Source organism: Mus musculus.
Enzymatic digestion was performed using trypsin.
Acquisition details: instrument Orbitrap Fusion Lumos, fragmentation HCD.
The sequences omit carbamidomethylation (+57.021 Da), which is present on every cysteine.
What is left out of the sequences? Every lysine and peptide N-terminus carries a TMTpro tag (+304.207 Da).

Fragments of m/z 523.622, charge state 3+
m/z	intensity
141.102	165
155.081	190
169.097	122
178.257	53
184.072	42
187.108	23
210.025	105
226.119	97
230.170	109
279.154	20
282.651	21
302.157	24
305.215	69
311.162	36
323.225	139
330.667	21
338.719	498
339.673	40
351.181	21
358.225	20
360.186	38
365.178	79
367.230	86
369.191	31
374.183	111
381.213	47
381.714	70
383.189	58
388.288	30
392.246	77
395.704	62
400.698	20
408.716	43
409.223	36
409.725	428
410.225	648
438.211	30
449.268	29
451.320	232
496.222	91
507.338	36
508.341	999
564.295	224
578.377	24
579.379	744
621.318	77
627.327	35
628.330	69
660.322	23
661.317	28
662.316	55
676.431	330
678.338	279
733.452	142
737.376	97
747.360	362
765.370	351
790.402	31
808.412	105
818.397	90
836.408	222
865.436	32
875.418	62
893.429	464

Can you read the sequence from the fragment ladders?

The precursor sits at m/z 523.622 with charge 3+, so the neutral mass is 1567.844 Da.

With water plus a proton (19.018) as the starting point, the y ladder from the C-terminus reads:
y1 451.320: +432.302 = K(+304.21)
y2 508.341: +57.021 = G
y3 579.379: +71.038 = A
y4 676.431: +97.052 = P
y5 733.452: +57.021 = G
The gap from the last y ion to the whole peptide (MH+) is 835.40, which corresponds to a stretch of undetermined residues

b series from the N-terminal end, starting value H+ (1.007):
b1 392.246: +391.239 = S with the terminal +304.21
b2 449.268: +57.022 = G
b3 564.295: +115.027 = D
b4 621.318: +57.023 = G
b5 678.338: +57.020 = G
b6 765.370: +87.032 = S
b7 836.408: +71.038 = A
b8 893.429: +57.021 = G

Assigned peptide SGDGGSAGPAGK, theoretical mass 1567.845 Da.

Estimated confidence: very high
Assigned peaks:
141.102  internal PA-CO
155.081  internal GP
169.097  internal PA
226.119  internal AGP
305.215  cleaved tag
338.719  y4 2+
367.230  y5 2+
392.246  b1
449.268  b2
451.320  y1
508.341  y2
564.295  b3
579.379  y3
621.318  b4
660.322  b5-H2O
676.431  y4
678.338  b5
733.452  y5
737.376  a6
747.360  b6-H2O
765.370  b6
808.412  a7
818.397  b7-H2O
836.408  b7
865.436  a8
875.418  b8-H2O
893.429  b8